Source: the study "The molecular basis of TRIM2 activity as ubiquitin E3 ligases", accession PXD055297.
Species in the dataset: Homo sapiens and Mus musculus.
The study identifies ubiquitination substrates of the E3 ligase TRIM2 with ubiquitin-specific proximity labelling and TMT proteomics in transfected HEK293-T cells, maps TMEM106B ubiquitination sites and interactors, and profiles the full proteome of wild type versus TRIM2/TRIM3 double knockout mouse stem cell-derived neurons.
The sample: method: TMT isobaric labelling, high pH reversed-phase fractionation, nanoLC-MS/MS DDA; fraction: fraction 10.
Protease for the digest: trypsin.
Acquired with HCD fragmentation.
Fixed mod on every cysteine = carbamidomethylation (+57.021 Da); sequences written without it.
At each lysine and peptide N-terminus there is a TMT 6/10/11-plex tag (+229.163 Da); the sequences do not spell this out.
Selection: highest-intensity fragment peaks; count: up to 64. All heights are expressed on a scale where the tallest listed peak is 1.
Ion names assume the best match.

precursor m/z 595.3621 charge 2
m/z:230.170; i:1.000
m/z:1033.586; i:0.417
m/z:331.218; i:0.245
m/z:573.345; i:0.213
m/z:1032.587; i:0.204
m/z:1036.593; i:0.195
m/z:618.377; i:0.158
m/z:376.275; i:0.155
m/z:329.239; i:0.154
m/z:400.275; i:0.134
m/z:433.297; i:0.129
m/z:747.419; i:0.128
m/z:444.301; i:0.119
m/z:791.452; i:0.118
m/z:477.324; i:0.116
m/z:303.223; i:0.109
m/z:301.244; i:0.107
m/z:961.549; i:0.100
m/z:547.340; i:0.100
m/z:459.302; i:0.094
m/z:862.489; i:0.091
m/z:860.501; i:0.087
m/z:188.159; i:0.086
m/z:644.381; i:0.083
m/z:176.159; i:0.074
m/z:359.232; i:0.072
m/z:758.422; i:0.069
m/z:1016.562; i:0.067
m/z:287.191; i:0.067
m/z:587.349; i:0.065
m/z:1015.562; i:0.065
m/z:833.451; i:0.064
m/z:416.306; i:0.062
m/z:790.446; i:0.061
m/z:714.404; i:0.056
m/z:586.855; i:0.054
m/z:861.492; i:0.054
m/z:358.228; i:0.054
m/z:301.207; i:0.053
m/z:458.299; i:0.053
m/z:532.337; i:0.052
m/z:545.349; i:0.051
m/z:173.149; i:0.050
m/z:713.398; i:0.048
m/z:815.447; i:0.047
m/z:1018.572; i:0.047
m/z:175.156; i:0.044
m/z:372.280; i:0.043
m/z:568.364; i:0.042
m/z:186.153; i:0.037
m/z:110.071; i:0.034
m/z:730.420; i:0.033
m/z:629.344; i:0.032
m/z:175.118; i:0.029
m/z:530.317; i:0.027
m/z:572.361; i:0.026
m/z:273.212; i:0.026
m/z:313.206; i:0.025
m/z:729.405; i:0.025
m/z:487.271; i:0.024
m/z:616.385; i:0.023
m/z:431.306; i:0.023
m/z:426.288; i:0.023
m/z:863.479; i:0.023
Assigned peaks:
376.275 y1 +K
477.324 y2 +T
790.446 y5 +PTD
861.492 y6 +A
329.239 b1 +V
400.275 b2 +A
713.398 b5 +PTD
301.244 a1
372.280 a2
586.855 prec-NH3^2
230.170 cleaved tag
Proposed peptides: {"VAPTDTK": "55%", "VALEDGK": "30%", "none of these": "15%"}
More than one peptide fits the precursor and some of the fragments.